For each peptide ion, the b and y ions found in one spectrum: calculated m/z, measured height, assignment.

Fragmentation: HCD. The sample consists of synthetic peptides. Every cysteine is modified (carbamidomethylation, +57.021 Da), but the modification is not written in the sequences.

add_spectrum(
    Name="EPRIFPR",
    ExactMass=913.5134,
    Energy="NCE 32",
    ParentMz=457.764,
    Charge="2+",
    peak_mz=[175.119,272.172,344.716,393.243,419.240,532.324,643.356],
    height=[300,400,100,10000,500,500,100],
    assignment=["y(1)","y(2)","y(5)^2","y(6)^2","y(3)","y(4)","b(5)"]
)

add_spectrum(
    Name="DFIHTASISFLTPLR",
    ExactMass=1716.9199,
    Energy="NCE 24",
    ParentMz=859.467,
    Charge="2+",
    peak_mz=[175.119,263.103,376.187,385.256,486.303,513.246,599.388,614.293,671.878,685.330,728.420,746.456,772.362,801.954,833.488,885.446,946.572,972.479,1033.604,1104.641,1119.547,1205.689,1232.631,1333.679,1342.748],
    height=[900,1400,500,2200,2100,3899,600,3101,10000,1600,2000,1000,900,1600,3101,500,800,800,3701,5098,600,6201,1000,900,2000],
    assignment=["y(1)","b(2)","b(3)","y(3)","y(4)","b(4)","y(5)","b(5)","y(12)^2","b(6)","y(13)^2","y(6)","b(7)","y(14)^2","y(7)","b(8)","y(8)","b(9)","y(9)","y(10)","b(10)","y(11)","b(11)","b(12)","y(12)"]
)

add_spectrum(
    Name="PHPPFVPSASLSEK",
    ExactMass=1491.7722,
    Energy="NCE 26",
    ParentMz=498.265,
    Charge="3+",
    peak_mz=[147.113,235.119,288.650,332.172,338.184,363.187,386.711,409.716,429.224,430.227,459.251,476.271,563.304,576.293,629.838,634.341,675.361,721.373,818.425],
    height=[200,800,400,100,300,300,100,10000,300,100,200,200,600,5200,400,1100,4299,2100,5801],
    assignment=["y(1)","b(2)","b(5)^2","b(3)","b(6)^2","y(3)","b(7)^2","y(8)^2","b(4)","b(8)^2","y(9)^2","y(4)","y(5)","b(5)","y(12)^2","y(6)","b(6)","y(7)","y(8)"]
)

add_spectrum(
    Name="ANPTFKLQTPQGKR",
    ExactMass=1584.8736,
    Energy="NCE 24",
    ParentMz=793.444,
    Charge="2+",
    peak_mz=[175.119,186.087,384.188,531.256,585.347,601.854,700.904,757.926,772.435,814.453,900.494,927.537,1001.541,1055.632,1202.700,1303.748,1411.769],
    height=[1000,500,300,200,1200,700,10000,700,1300,2000,600,1899,600,1400,700,300,400],
    assignment=["y(1)","b(2)","b(4)","b(5)","y(5)","y(10)^2","y(12)^2","y(13)^2","b(7)","y(7)","b(8)","y(8)","b(9)","y(9)","y(10)","y(11)","b(13)"]
)

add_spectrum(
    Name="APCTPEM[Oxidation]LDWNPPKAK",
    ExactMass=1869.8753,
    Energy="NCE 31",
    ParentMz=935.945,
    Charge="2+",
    peak_mz=[147.113,169.097,218.150,329.128,430.175,443.298,540.350,654.393,721.361,771.885,827.374,840.473,851.900,900.426,955.500,1031.417,1068.584,1215.619,1331.539,1441.714,1542.762],
    height=[606,1515,606,2727,3635,1212,10000,1515,2424,1212,1212,2424,909,2727,1212,1212,909,303,1515,4546,909],
    assignment=["y(1)","b(2)","y(2)","b(3)","b(4)","y(4)","y(5)","y(6)","y(12)^2","y(13)^2","b(14)^2","y(7)","y(14)^2","y(15)^2","y(8)","b(9)","y(9)","y(10)","b(11)","y(12)","y(13)"]
)

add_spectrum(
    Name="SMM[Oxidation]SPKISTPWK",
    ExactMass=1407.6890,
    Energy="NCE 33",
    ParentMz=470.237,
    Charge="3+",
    peak_mz=[147.113,215.626,219.080,333.192,366.115,430.245,453.147,478.782,522.298,531.293,550.200,595.816,618.325,661.336,678.295,731.409,791.379,859.504,956.556,979.459,1043.588],
    height=[5601,500,2400,2500,1000,9800,400,5298,3799,1700,100,10000,5000,3301,300,3701,300,1000,2900,200,900],
    assignment=["y(1)","y(3)^2","b(2)","y(2)","b(3)","y(3)","b(4)","y(8)^2","y(9)^2","y(4)","b(5)","y(10)^2","y(5)","y(11)^2","b(6)","y(6)","b(7)","y(7)","y(8)","b(9)","y(9)"]
)

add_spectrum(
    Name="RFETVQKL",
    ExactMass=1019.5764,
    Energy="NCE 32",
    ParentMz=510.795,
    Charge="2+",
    peak_mz=[132.102,260.197,304.177,317.171,388.255,433.219,534.267,633.336,761.394,889.489],
    height=[400,3301,200,100,200,1000,3701,7998,10000,700],
    assignment=["y(1)","y(2)","b(2)","b(5)^2","y(3)","b(3)","b(4)","b(5)","b(6)","b(7)"]
)